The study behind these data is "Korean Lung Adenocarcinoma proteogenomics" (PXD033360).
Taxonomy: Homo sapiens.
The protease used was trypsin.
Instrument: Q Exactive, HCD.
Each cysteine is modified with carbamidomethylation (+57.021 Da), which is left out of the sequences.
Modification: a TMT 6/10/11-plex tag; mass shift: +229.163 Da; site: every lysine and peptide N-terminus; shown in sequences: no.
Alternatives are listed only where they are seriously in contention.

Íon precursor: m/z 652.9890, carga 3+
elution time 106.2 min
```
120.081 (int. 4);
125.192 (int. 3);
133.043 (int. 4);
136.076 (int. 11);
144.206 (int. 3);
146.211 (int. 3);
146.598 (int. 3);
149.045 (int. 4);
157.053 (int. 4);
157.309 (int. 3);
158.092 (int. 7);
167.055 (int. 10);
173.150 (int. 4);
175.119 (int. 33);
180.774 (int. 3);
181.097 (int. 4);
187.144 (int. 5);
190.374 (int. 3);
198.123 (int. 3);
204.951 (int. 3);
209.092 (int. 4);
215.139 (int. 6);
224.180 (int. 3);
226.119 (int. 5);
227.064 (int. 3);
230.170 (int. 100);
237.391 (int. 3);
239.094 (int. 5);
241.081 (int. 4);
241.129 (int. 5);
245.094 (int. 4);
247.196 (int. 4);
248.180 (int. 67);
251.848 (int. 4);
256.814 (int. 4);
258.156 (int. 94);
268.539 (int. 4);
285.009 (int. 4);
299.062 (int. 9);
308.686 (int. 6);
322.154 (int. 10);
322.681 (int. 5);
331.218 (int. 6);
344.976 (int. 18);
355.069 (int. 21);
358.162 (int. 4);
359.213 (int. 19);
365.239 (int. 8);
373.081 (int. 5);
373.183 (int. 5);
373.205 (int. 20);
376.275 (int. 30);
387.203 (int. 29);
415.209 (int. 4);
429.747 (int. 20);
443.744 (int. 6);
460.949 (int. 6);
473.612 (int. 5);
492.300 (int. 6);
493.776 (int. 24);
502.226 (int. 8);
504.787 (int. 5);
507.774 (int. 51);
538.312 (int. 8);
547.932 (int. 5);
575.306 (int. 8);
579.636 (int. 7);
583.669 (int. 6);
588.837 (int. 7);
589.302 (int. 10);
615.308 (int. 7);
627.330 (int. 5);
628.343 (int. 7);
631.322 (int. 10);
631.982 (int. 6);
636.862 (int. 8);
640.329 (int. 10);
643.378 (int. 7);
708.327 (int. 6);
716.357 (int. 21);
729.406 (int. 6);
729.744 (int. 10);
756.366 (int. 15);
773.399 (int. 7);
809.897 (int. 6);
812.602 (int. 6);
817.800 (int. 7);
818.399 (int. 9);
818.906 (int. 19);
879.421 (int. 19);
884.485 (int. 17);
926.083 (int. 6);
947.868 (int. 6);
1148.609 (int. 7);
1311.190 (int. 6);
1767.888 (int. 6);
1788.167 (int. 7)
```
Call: REEELQYTLEDM[+15.9949]R 99%
Theoretical neutral mass: 1955.9461 Da | Precursor mass error: -0.5 ppm | Backbone bonds with an ion: 7 of 12 | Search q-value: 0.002 | Protein's organism: Homo sapiens | Precursor neutral mass: 1955.945 Da | Order not shown by the fragments: R1-E3, T8-D11
Peak labels:
mz,ion
136.076,imm. Y
158.092,y1-NH3
175.119,y1
230.170,cleaved tag
258.156,y2-CH4SO
322.154,y2
322.681,b3²⁺
358.162,internal LED
373.183,y3-CH4SO
387.203,b4²⁺
443.744,b5²⁺
502.226,y4-CH4SO
507.774,b6²⁺
589.302,b7²⁺
615.308,y5-CH4SO
627.330,b3-NH3
631.322,b8-NH3²⁺
716.357,y6-CH4SO
756.366,b4-NH3
773.399,b4
809.897,b11-NH3²⁺
818.399,b11²⁺
879.421,y7-CH4SO